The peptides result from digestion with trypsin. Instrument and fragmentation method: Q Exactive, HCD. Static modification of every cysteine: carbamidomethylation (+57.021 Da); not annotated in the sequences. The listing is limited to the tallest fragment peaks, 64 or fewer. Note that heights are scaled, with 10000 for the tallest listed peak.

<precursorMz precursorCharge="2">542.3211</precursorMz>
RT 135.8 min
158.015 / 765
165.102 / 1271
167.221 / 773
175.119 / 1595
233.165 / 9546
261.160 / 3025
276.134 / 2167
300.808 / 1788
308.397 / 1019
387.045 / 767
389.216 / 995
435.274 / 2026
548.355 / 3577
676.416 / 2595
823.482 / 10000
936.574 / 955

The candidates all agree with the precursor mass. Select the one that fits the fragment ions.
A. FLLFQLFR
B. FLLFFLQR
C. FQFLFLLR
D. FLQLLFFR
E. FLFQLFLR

E.

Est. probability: 0.99
Fragment ions:
823.482 → y6
233.165 → a2
548.355 → y4
261.160 → b2
676.416 → y5
276.134 → int. FQ
435.274 → y3
175.119 → y1
389.216 → int. LFQ
936.574 → y7